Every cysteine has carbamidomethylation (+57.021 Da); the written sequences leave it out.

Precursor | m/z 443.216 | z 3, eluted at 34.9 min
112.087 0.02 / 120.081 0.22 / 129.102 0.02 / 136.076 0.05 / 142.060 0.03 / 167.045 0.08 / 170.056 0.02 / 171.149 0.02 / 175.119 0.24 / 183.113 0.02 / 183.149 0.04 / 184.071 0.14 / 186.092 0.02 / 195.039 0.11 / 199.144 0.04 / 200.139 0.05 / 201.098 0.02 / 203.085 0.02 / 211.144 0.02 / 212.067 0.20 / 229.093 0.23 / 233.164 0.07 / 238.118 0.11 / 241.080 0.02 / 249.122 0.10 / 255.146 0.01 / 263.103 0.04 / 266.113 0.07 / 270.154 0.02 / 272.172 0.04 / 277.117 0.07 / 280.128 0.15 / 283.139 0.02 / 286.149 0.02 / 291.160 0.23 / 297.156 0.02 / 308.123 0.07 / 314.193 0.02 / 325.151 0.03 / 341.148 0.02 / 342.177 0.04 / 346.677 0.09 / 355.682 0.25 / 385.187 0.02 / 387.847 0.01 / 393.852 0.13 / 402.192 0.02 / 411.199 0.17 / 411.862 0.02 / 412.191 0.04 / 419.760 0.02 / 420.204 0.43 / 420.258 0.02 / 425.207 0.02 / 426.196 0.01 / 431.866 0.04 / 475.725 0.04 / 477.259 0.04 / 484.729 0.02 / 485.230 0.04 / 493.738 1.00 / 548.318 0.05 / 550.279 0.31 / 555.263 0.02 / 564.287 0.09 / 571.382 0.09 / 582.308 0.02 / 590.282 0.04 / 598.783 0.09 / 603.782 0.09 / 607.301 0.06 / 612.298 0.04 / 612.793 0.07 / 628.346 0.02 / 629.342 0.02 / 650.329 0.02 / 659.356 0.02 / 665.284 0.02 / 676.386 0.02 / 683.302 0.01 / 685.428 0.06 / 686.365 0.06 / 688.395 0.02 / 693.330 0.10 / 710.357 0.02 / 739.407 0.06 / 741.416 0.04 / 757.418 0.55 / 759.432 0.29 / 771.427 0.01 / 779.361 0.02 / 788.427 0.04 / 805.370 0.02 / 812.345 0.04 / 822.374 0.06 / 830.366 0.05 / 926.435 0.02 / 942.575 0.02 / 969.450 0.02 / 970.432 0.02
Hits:
1. NNIFEESYRR: 0.99
PTMs: none; Share of listed intensity explained: 54%; Taxon: Homo sapiens; Observed mass: 1326.626 Da
Matched peaks: 112.087 -> immonium R-NH3; 120.081 -> immonium F; 136.076 -> immonium Y; 175.119 -> y1; 201.098 -> a2; 212.067 -> b2-NH3; 229.093 -> b2; 249.122 -> internal-FE-CO; 277.117 -> internal-FE; 291.160 -> y4++; 314.193 -> y2-NH3; 325.151 -> b3-NH3; 342.177 -> b3; 346.677 -> y5-H2O++; 355.682 -> y5++; 411.199 -> y6-H2O++; 420.204 -> y6++; 477.259 -> y3-NH3; 484.729 -> y7-H2O++; 493.738 -> y7++; 550.279 -> y8++; 564.287 -> y4-NH3; 598.783 -> y9-NH3++; 607.301 -> y9++; 693.330 -> y5-NH3; 710.357 -> y5; 822.374 -> y6-NH3; 969.450 -> y7-NH3

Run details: The sample under study is from Homo sapiens. Digestion protease: trypsin. The data were collected using HCD fragmentation.